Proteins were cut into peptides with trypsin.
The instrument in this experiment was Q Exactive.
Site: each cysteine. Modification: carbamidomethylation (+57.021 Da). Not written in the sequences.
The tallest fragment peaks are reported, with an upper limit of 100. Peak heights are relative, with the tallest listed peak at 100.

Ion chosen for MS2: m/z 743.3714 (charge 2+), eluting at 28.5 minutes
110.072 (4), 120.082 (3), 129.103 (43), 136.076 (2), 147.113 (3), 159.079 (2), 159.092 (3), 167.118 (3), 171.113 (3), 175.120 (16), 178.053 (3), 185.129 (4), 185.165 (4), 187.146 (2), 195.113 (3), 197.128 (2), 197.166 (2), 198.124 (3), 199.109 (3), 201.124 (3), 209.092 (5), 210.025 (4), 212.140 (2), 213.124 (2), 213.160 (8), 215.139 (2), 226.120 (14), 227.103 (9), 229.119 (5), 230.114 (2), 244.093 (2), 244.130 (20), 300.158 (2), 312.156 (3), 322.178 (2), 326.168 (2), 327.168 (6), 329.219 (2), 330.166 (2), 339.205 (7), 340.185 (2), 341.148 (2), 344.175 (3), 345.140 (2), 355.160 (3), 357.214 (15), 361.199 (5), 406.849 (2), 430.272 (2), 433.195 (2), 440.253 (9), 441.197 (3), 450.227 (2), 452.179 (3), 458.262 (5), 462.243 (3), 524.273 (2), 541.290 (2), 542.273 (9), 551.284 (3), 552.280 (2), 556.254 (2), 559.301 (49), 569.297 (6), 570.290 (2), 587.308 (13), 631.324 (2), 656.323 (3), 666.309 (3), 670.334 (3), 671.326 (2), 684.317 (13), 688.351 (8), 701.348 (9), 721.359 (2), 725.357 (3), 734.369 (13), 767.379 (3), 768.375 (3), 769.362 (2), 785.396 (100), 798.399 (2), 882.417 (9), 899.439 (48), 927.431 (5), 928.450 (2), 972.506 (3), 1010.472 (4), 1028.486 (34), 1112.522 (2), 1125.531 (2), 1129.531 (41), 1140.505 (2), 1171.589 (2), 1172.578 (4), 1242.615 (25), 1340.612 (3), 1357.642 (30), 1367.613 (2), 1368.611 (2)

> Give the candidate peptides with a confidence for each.
- KDLTENPEPTWR - secure, 99%

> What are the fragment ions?
y6	785.396
y4	559.301
y7	899.439
y9	1129.531
y8	1028.486
y11	1357.642
y10	1242.615
b2	244.130
y1	175.120
b3	357.214
b2-H2O	226.120
b6-NH3	684.317
p-H2O^2+	734.369
b5	587.308
y7-NH3	882.417
b6	701.348
b2-NH3	227.103
b4-H2O	440.253
y4-NH3	542.273
b3-H2O	339.205
b5-H2O	569.297
b4	458.262
int(DL)	229.119
y2	361.199
y8-H2O	1010.472
imm. W	159.092
y11-NH3	1340.612
y2-NH3	344.175
y6-NH3	768.375
int(PT)	199.109
int(DL-CO)	201.124
y3	462.243
y6-H2O	767.379
y5-H2O	670.334
int(PT-CO)	171.113
int(DLT-H2O)	312.156
int(LT-H2O)	197.128
a3	329.219
int(EN)	244.093
b3-NH3	340.185
int(TEN)	345.140
b7	798.399
y7^2+	450.227
int(LT)	215.139
int(LT-CO)	187.146
int(ENP)	341.148
int(DLT)	330.166
y4-H2O	541.290

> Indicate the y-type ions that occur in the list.
y1, y2, y3, y4, y6, y7, y8, y9, y10 and y11.

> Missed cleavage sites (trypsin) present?
1, after K1.

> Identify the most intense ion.
The ion at m/z 785.396 is y6, corresponding to the last 6 residues (PEPTWR), charge 1+.

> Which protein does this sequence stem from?
NADP-dependent oxidoreductase domain-containing protein (FUG_LOCUS562588, A0A2H3GPW0, Gibberella zeae), residues 143 to 154 (other genes whose proteins hold it: 1).